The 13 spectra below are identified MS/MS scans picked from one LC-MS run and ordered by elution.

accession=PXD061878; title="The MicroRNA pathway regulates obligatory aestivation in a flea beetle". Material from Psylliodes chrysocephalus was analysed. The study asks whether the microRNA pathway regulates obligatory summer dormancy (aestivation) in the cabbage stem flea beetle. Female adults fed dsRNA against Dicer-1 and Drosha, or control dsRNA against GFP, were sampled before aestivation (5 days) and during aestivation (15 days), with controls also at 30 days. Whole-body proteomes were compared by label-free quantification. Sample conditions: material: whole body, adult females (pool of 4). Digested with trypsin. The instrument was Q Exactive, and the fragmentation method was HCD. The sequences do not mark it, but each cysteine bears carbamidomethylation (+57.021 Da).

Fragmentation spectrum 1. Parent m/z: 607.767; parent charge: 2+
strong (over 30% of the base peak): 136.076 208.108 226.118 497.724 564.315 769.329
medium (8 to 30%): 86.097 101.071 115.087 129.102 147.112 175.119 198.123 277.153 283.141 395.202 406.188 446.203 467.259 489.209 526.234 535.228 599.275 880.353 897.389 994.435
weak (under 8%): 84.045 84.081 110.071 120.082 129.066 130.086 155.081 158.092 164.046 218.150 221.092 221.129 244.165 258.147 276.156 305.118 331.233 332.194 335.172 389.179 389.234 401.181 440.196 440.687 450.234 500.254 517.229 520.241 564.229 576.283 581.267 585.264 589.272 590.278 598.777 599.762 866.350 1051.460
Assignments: y1 +R = 175.119; y3 +AC = 406.188; y4 +E = 535.228; y6 +YA = 769.329; y7 +Q = 897.389; y8 +P = 994.435; y8^2 = 497.724; y9 +G = 1051.460; y9^2 = 526.234; b2 +YG = 221.092; b4 +PQ = 446.203; y1-NH3 = 158.092; y7-NH3 = 880.353; y7-H2O^2 = 440.196; y7-NH3^2 = 440.687; y8-NH3^2 = 489.209; internal GP = 155.081; internal PQ-CO = 198.123; internal PQ = 226.118; internal GPQ = 283.141; internal PQY = 389.179; imm(E-H2O) = 84.045; imm(Q) = 101.071; imm(Y) = 136.076
Suggested sequence: YGPQYAEACR [99%]
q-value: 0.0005
Source protein: IST1 homolog (PSYICH_LOCUS7386, A0A9P0GAC5)

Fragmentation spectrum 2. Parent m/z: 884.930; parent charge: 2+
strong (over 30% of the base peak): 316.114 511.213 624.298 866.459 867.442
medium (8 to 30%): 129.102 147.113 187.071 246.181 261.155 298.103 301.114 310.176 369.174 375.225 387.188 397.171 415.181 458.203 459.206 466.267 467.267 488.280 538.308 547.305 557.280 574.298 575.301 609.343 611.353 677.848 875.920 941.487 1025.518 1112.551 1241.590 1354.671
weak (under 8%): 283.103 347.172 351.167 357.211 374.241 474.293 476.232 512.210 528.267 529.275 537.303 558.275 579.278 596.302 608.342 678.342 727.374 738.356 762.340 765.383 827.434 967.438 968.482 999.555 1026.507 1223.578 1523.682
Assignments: y1 +K = 147.113; y2 +V = 246.181; y3 +E = 375.225; y4 +V = 474.293; y5 +H = 611.353; y9 = 1025.518; y10 +S = 1112.551; y11 +E = 1241.590; y12 +I = 1354.671; y12^2 = 677.848; y13^2 +V = 727.374; b2 +EG = 187.071; b3 +E = 316.114; b4 +V = 415.181; b5 +I = 528.267; b14 = 1523.682; b14^2 = 762.340; y1-H2O = 129.102; y3-H2O = 357.211; y8-NH3^2 = 476.232; y11-H2O = 1223.578; b3-H2O = 298.103; b4-H2O = 397.171; a4 = 387.188; precursor-H2O^2 = 875.920
Suggested sequence: EGEVIESGGHYHVEVK [99%]
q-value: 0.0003
Source protein: non-specific serine/threonine protein kinase (PSYICH_LOCUS4557, A0A9P0CR31)

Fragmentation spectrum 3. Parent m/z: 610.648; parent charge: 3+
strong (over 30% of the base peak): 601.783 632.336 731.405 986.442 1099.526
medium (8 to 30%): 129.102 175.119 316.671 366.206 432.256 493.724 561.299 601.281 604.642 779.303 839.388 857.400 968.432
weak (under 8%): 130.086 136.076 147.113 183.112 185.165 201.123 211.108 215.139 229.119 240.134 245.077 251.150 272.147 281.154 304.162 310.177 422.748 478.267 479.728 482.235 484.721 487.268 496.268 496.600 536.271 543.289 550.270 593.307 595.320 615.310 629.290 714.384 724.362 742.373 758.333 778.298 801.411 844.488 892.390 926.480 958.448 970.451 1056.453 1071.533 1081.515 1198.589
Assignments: y1 +R = 175.119; y2 +E = 304.162; y3 +K = 432.256; y4 +E = 561.299; y4^2 = 281.154; y5 +A = 632.336; y5^2 = 316.671; y6 +V = 731.405; y6^2 = 366.206; y7 +L = 844.488; y7^2 = 422.748; y8^2 +E = 487.268; y12^3 = 496.268; y13^2 +D = 801.411; b2 +EV = 229.119; b6 = 742.373; b7 +D = 857.400; b8 +E = 986.442; b8^2 = 493.724; b9 +L = 1099.526; b9^2 = 550.270; b10 +V = 1198.589; y4-H2O = 543.289; y4-H2O^2 = 272.147; y5-NH3 = 615.310; y6-NH3 = 714.384; y8-H2O^2 = 478.267; y9-NH3 = 1071.533; y9-NH3^2 = 536.271; b2-H2O = 211.108; b4-H2O = 482.235; b5-H2O = 595.320; b6-H2O = 724.362; b7-H2O = 839.388; b8-H2O = 968.432; b8-H2O^2 = 484.721; b9-H2O = 1081.515; a2 = 201.123; a8 = 958.448; precursor-H2O^3 = 604.642; internal ED = 245.077; y12^3 13C = 496.600
Suggested sequence: EVDRLEDELVAEKER [99%]
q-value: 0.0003
Source protein: Tropomyosin (PSYICH_LOCUS13789, A0A9P0GLQ4)

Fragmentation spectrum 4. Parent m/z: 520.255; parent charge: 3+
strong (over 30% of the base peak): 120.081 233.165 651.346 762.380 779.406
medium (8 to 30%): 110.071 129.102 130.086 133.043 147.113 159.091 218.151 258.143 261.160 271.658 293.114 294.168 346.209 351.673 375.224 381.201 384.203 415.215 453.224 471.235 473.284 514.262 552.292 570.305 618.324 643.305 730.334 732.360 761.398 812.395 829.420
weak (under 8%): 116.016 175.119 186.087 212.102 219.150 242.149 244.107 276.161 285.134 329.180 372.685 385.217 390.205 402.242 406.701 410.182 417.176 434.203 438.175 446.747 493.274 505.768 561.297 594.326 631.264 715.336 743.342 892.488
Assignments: y1 +K = 147.113; y3 +VE = 375.224; y4 +W = 561.297; y5 +G = 618.324; y7 +PN = 829.420; y7^2 = 415.215; b3 +VFH = 384.203; b4 +S = 471.235; b5 +V = 570.305; b6 +C = 730.334; y1-H2O = 129.102; y1-NH3 = 130.086; y2-H2O = 258.143; y6-NH3 = 715.336; y7-NH3 = 812.395; y7-NH3^2 = 406.701; b4-H2O = 453.224; b5-H2O = 552.292; a2 = 219.150; imm(H) = 110.071; imm(F) = 120.081; imm(C(cam)) = 133.043; imm(W) = 159.091
Suggested sequence: VFHSVCPNGWVEK [99%]
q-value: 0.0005
Source protein: Cytochrome c oxidase subunit (PSYICH_LOCUS486, A0A9P0G7T2)
Probably mixed in: FLQGTFQAK, charge 2, m/z 520.28; its peaks: y2 = 218.151; b2 = 261.160; y3 = 346.209; y4 = 493.274; y5 = 594.326; y6 = 651.346; y7 = 779.406; y8 = 892.488

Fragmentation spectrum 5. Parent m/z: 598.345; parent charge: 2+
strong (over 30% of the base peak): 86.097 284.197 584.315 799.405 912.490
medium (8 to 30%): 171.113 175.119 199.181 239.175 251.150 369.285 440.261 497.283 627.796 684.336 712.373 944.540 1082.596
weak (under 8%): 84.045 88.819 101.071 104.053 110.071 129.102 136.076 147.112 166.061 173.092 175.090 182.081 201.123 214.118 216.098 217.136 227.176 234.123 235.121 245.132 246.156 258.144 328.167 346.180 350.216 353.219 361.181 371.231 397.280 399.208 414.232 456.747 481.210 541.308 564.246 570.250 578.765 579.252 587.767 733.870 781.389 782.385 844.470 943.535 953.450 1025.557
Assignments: y1 +R = 175.119; y2 +A = 246.156; y4 +PP = 440.261; y5 +G = 497.283; y6 +S = 584.315; y7 +Q = 712.373; y8 +S = 799.405; y9 +I = 912.490; y9^2 = 456.747; y11 +GL = 1082.596; b2 +IG = 171.113; b3 +L = 284.197; b4 +I = 397.280; y8-H2O = 781.389; y8-NH3 = 782.385; a4 = 369.285; internal LI-CO = 199.181; internal IS = 201.123; internal SQ = 216.098; internal LI = 227.176; internal GLIS = 371.231; imm(Q-NH3) = 84.045; imm(L/I) = 86.097; imm(Q) = 101.071
Suggested sequence: IGLISQSGPPAR [99%]
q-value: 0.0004
Source protein: Aminomethyltransferase (PSYICH_LOCUS4808, A0A9P0CNX5)

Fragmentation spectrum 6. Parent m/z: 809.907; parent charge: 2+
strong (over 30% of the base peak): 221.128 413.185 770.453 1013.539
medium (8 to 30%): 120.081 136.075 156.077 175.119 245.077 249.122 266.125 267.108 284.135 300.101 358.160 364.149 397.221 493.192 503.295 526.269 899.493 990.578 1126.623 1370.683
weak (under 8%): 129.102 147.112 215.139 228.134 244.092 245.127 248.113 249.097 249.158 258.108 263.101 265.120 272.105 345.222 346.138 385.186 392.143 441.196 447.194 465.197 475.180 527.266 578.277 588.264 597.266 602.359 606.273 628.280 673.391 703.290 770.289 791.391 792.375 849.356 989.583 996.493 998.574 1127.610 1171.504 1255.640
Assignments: y1 +R = 175.119; y3 +AV = 345.222; y5 +SA = 503.295; y6 +V = 602.359; y7 +A = 673.391; y8 +P = 770.453; y9 +E = 899.493; y10 +N = 1013.539; y11 +L = 1126.623; y12 +E = 1255.640; y13 +D = 1370.683; b2 +TF = 249.122; b3 +D = 364.149; b4 +E = 493.192; b5 +L = 606.273; b7 +NE = 849.356; y10-NH3 = 996.493; b3-H2O = 346.138; b4-H2O = 475.180; b5-H2O = 588.264; b6-NH3 = 703.290; a2 = 221.128; a4 = 465.197; a5 = 578.277; internal LN = 228.134; internal NE = 244.092; internal DE = 245.077; internal FD = 263.101; internal DEL = 358.160; internal FDE = 392.143; imm(F) = 120.081
Suggested sequence: TFDELNEPAVSAAVR [99%]
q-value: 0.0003
Source protein: Carboxypeptidase Q (PSYICH_LOCUS3132, A0A9P0CGI2)

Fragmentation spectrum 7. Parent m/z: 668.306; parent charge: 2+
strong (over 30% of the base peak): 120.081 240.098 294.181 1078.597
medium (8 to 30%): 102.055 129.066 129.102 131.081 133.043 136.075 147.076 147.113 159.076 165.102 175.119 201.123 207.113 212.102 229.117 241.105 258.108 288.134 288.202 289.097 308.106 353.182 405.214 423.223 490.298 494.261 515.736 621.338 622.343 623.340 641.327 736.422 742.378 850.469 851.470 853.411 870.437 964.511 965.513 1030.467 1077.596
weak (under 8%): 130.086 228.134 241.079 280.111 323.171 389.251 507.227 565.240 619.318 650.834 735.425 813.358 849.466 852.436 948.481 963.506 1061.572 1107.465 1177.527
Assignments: y1 +K = 147.113; y2 +F = 294.181; y3 +E = 423.223; y4 +A = 494.261; y5 +F = 641.327; y6 +T = 742.378; y7 +Q = 870.437; y8 +C = 1030.467; y8^2 = 515.736; y9 +F = 1177.527; b2 +AS = 159.076; y1-H2O = 129.102; y1-NH3 = 130.086; y3-H2O = 405.214; y7-NH3 = 853.411; y8-NH3^2 = 507.227; b3-H2O = 288.134; a2 = 131.081; imm(E) = 102.055; imm(F) = 120.081; imm(C(cam)) = 133.043
Suggested sequence: ASFCQTFAEFK [99%]
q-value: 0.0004
Source protein: Cytochrome c oxidase subunit 4 (PSYICH_LOCUS10883, A0A9P0D333)

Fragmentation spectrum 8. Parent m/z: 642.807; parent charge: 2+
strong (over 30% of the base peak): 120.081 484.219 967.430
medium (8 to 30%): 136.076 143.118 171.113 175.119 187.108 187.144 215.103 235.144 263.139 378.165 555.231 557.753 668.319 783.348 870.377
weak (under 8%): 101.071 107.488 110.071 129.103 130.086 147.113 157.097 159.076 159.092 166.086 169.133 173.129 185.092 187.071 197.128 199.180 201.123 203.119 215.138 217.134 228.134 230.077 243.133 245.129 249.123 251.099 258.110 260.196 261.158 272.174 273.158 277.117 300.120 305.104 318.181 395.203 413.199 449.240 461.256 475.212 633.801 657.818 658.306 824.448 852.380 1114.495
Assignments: y1 +R = 175.119; y3 +GY = 395.203; y4 +C = 555.231; y5 +I = 668.319; y6 +D = 783.348; y7 +S = 870.377; y8 +P = 967.430; y8^2 = 484.219; y9 +F = 1114.495; y9^2 = 557.753; b2 +GI = 171.113; b3 +F = 318.181; y8-H2O^2 = 475.212; a2 = 143.118; precursor-H2O^2 = 633.801; internal PS-CO = 157.097; internal PS = 185.092; internal FP-CO = 217.134; internal FP = 245.129; internal IF = 261.158; internal PSD = 300.120; imm(F) = 120.081; imm(Y) = 136.076
Suggested sequence: GIFPSDICGYR [99%]
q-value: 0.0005
Source protein: Serine protease snake-like (PSYICH_LOCUS2732, A0A9P0CNJ2)

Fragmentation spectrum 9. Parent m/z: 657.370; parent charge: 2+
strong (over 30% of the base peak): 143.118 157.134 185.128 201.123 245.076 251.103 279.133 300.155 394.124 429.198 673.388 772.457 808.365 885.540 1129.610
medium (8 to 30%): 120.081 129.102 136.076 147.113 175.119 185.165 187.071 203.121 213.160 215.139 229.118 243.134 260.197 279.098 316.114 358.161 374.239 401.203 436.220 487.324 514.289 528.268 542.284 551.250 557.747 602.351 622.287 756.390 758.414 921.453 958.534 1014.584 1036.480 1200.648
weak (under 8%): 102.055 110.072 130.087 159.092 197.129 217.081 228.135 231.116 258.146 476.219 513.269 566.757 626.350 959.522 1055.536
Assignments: y1 +K = 147.113; y2 +L = 260.197; y3 +N = 374.239; y4 +L = 487.324; y5 +D = 602.351; y6 +A = 673.388; y7 +V = 772.457; y8 +I = 885.540; y9 +E = 1014.584; y10 +D = 1129.610; y11 +A = 1200.648; b2 +IA = 185.128; b3 +D = 300.155; b4 +E = 429.198; b5 +I = 542.284; y1-H2O = 129.102; y1-NH3 = 130.087; a2 = 157.134; a4 = 401.203; a5 = 514.289; internal IV-CO = 185.165; internal AD = 187.071; internal DL-CO = 201.123; internal IV = 213.160; internal EI-CO = 215.139; internal DE-CO = 217.081; internal LN = 228.135; internal DL = 229.118; internal EI = 243.134; internal DE = 245.076; internal ADE = 316.114; internal DEI = 358.161; imm(E) = 102.055
Suggested sequence: IADEIVADLNLK [99%]
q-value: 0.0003
Source protein: GMP synthase (glutamine-hydrolyzing) (PSYICH_LOCUS12116, A0A9P0D1R1)

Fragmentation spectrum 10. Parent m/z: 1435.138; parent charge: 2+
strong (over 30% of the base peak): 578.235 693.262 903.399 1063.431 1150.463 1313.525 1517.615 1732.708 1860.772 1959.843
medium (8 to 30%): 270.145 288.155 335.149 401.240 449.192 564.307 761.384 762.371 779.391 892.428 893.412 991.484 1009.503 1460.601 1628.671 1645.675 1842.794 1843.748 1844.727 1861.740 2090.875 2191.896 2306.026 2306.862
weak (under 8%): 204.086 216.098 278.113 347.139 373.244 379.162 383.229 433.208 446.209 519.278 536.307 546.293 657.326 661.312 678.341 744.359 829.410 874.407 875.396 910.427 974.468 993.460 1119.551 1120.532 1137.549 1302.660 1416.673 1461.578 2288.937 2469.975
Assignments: y2 +CR = 335.149; y3 +N = 449.192; y4 +E = 578.235; y5 +D = 693.262; y7 +PI = 903.399; y8 +C = 1063.431; y9 +S = 1150.463; y10 +Y = 1313.525; y11 +F = 1460.601; y12 +G = 1517.615; y13 +Q = 1645.675; y14 +S = 1732.708; y15 +Q = 1860.772; y16 +V = 1959.843; y17 +M = 2090.875; b3 +SSL = 288.155; b4 +L = 401.240; b5 +Y = 564.307; b6 +N = 678.341; b7 +T = 779.391; b8 +M = 910.427; b9 +V = 1009.503; y15-NH3 = 1843.748; y19-NH3 = 2288.937; b3-H2O = 270.145; b4-H2O = 383.229; b5-H2O = 546.293; b6-NH3 = 661.312; b7-H2O = 761.384; b7-NH3 = 762.371; b8-H2O = 892.428; b8-NH3 = 893.412; b9-H2O = 991.484; b10-H2O = 1119.551; b10-NH3 = 1120.532; a4 = 373.244; a5 = 536.307; internal NT = 216.098; internal YN = 278.113; internal NTM = 347.139; internal YNT = 379.162; internal NTMV = 446.209
Suggested sequence: SSLLYNTMVQSQGFYSCPIDENCR [99%]
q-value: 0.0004
Source protein: phosphoserine transaminase (PSYICH_LOCUS8318, A0A9P0G9T0)

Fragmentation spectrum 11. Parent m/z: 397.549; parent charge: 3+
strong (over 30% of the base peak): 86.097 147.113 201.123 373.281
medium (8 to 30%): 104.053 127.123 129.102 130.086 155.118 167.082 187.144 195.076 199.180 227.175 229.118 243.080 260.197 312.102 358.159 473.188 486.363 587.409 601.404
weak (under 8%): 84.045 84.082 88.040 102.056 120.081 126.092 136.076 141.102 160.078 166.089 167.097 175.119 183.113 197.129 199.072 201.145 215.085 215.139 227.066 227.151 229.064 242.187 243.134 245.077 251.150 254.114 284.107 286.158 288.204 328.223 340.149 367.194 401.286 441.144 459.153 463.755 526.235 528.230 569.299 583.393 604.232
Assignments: y1 +K = 147.113; y2 +I = 260.197; y3 +L = 373.281; y3^2 = 187.144; y4 +I = 486.363; y5 +T = 587.409; b2 +DL = 229.118; b3 +E = 358.159; b4 +D = 473.188; b5 +M = 604.232; y1-H2O = 129.102; y1-NH3 = 130.086; y2-H2O = 242.187; b3-H2O = 340.149; a1 = 88.040; a2 = 201.123; internal TI-H2O = 197.129; internal IL-CO = 199.180; internal TI = 215.139; internal ED-H2O = 227.066; internal IL = 227.175; internal LE = 243.134; internal ED = 245.077; internal TIL = 328.223; imm(E-H2O) = 84.045; imm(K-NH3) = 84.082; imm(L/I) = 86.097; imm(E) = 102.056; imm(M) = 104.053
Suggested sequence: DLEDMTILIK [99%]
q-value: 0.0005
Source protein: Aconitate hydratase, mitochondrial (PSYICH_LOCUS15597, A0A9P0GMS2)

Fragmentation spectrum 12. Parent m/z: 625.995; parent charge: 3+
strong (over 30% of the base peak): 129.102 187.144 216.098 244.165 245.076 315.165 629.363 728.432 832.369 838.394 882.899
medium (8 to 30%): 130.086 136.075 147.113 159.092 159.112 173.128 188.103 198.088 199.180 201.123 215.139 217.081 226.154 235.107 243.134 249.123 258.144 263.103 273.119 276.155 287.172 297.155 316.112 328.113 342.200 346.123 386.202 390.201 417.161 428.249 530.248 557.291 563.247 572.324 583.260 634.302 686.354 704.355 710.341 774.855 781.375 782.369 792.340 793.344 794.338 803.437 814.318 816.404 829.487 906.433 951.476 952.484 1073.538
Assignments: y1 +K = 147.113; y2 +P = 244.165; y6 = 629.363; y7 +V = 728.432; y8 +T = 829.487; y10 +DE = 1073.538; b2 +NT = 216.098; b3 +V = 315.165; b4 +L = 428.249; b5 +E = 557.291; b6 +F = 704.355; b7 +V = 803.437; y1-H2O = 129.102; y1-NH3 = 130.086; y2-H2O = 226.154; b2-H2O = 198.088; b3-H2O = 297.155; b6-H2O = 686.354; a2 = 188.103; a3 = 287.172; internal TVG = 258.144; internal GTN = 273.119; internal DET-H2O = 328.113; internal VLE = 342.200; internal DET = 346.123; internal GTNI = 386.202; internal LEF = 390.201
Suggested sequence: NTVLEFVDETVGTNIPK [99%]
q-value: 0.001
Source protein: Elongation factor G, mitochondrial (PSYICH_LOCUS13301, A0A9P0DBA2)

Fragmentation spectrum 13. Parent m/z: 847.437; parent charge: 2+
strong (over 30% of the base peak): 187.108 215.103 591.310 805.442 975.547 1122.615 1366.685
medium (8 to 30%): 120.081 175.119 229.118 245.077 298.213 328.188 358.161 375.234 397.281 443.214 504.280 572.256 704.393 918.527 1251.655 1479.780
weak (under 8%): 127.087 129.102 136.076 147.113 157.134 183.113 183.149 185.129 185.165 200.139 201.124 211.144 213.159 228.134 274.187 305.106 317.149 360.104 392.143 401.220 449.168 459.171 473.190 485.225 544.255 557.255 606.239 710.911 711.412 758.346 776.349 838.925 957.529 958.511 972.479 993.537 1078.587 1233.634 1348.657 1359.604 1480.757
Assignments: y1 +R = 175.119; y2 +V = 274.187; y3 +T = 375.234; y4 +E = 504.280; y5 +S = 591.310; y6 +I = 704.393; y7 +T = 805.442; y8 +L = 918.527; y9 +G = 975.547; y10 +F = 1122.615; y11 +E = 1251.655; y12 +D = 1366.685; y13 +L = 1479.780; b2 +DV = 215.103; b3 +L = 328.188; b4 +D = 443.214; b5 +E = 572.256; b7 +FG = 776.349; y9-H2O = 957.529; a2 = 187.108; precursor-NH3^2 = 838.925; internal IS-H2O = 183.113; internal VL-CO = 185.165; internal IS = 201.124; internal VL = 213.159; internal LD = 229.118; internal DE = 245.077; internal LDE = 358.161; internal DEF = 392.143; internal DEFG = 449.168; imm(F) = 120.081
Suggested sequence: DVLDEFGLTISETVR [99%]
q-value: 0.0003
Source protein: Protein takeout-like (PSYICH_LOCUS11218, A0A9P0CZE0)